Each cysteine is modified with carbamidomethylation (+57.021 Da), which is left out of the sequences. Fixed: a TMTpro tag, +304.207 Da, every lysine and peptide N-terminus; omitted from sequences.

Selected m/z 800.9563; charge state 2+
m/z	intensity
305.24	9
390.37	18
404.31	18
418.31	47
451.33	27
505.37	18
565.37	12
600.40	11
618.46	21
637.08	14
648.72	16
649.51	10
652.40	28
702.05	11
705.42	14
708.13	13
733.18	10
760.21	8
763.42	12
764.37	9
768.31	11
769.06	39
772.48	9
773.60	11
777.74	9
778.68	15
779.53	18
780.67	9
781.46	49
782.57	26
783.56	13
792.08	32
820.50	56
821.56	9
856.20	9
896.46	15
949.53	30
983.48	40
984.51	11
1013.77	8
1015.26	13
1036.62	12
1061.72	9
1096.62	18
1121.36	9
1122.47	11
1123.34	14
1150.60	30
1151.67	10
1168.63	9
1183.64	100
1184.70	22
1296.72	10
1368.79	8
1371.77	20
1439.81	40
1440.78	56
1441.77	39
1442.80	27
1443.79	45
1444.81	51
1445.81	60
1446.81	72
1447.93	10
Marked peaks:
| m/z | ion |
|---|---|
| 451.33 | y1 |
| 565.37 | y2 |
| 652.40 | y3 |
| 781.46 | y4 |
| 896.46 | y5 |
| 983.48 | y6 |
| 1096.62 | y7 |
| 1183.64 | y8 |
| 418.31 | b1 |
| 505.37 | b2 |
| 618.46 | b3 |
| 705.42 | b4 |
| 820.50 | b5 |
| 949.53 | b6 |
| 1036.62 | b7 |
| 1150.60 | b8 |
| 763.42 | y4-H2O |
| 600.40 | b3-H2O |
| 390.37 | a1 |
| 792.08 | precursor-H2O^2 |
| 782.57 | y4 isotope |
| 821.56 | b5 isotope |
| 984.51 | y6 isotope |
| 1151.67 | b8 isotope |
| 1184.70 | y8 isotope |
Suggested sequence: ISLSN[Deamidated]ESNK
Chance of being right: 99%
Cleavages seen: 8 of 8
Protein match: Glycogen phosphorylase, liver form (PYGL, P06737)
Organism: Homo sapiens
Precursor neutral mass: 1599.898 Da
Residues whose order the peaks leave open: none

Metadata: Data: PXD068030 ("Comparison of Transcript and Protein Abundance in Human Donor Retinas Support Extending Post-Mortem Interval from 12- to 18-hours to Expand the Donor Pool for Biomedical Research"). The origin of the sample is Homo sapiens. Experimental condition: material: retina (macular punch inferior to fovea); mixed in multiplex: post-mortem interval 12 h and 18 h, 7 donors; fraction: high pH fraction 27% acetonitrile. Proteins were digested with trypsin. Tandem mass spectra were obtained on Orbitrap Eclipse by means of CID fragmentation. MS2 resolution: low (0.5 m/z tolerance).